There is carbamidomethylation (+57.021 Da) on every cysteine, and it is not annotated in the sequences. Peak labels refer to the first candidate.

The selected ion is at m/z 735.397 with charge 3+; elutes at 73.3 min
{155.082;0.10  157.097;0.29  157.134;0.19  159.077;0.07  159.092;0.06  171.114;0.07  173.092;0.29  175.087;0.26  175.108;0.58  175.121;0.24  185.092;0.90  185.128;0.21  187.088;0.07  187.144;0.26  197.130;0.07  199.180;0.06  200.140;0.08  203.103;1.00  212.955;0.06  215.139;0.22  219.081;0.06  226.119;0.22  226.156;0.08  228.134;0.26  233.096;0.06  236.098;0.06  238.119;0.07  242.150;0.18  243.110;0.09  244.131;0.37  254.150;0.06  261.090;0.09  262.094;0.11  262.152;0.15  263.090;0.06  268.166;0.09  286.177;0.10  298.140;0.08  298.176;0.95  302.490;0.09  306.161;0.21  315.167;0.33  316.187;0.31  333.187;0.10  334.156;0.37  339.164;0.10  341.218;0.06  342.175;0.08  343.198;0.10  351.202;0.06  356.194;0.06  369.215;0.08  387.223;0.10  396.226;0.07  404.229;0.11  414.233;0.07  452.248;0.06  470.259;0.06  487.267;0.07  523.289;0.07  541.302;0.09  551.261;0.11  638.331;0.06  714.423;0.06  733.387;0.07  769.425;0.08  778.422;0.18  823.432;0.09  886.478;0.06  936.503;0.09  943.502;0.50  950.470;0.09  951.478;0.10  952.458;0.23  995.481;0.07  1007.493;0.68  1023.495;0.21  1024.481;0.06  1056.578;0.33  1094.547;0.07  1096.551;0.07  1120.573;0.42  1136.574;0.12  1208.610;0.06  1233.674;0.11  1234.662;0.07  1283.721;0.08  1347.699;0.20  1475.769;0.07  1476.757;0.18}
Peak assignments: 175.121 is y(1), 262.152 is y(2), 333.187 is y(3), 404.229 is y(4), 551.261 is y(5), 778.422 is y(7), 950.470 is y(9), 1007.493 is y(10), 1120.573 is y(11), 1233.674 is y(12), 1347.699 is y(13), 1475.769 is y(14), 823.432 is y(16)(2+), 203.103 is b(2), 316.187 is b(3), 387.223 is b(4), 936.503 is b(19)(2+), 714.423 is y(7)-CH4SO, 886.478 is y(9)-CH4SO, 943.502 is y(10)-CH4SO, 1056.578 is y(11)-CH4SO, 185.092 is b(2)-H2O, 298.176 is b(3)-H2O, 369.215 is b(4)-H2O, 470.259 is b(5)-H2O, 541.302 is b(6)-H2O, 769.425 is b(16)-NH3(2+), 175.108 is a(2), 155.082 is int(AT-H2O), 157.134 is int(IA-CO), 159.077 is int(AS), 171.114 is int(AV), 173.092 is int(AT), 185.128 is int(IA), 187.144 is int(TI-CO), 197.130 is int(TI-H2O), 200.140 is int(VQ-CO), 215.139 is int(TI), 219.081 is int(M[Oxidation]A), 228.134 is int(VQ), 242.150 is int(AAV), 243.110 is int(QN), 244.131 is int(DK), 268.166 is int(TIA-H2O), 286.177 is int(TIA), 315.167 is int(ATAA), 341.218 is int(NLL), 342.175 is int(VQN), 343.198 is int(DKV), 356.194 is int(QNL), 951.478 is y(9) 13C
Putative peptide: TTIATAAVQNLLGGDKVM[Oxidation]AASR
Confidence: firm
PTMs: oxidation on M18
Monoisotopic mass: 2203.1631 Da
Backbone bonds with an ion: 16 of 21
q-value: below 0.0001
Protein match: NAD(P)-dependent oxidoreductase (NMQ05_16205, A0ACD4B5H1)
Measured neutral mass: 2203.169 Da
Order not fixed by the main ion series: T5-A6, A7-V8, G14-D15, K16-V17

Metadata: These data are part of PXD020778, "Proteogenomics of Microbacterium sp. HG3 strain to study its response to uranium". Species: Microbacterium sp. Sample conditions: strain: HG3. Proteins were subjected to digestion with trypsin. Acquisition instrument: Q Exactive HF.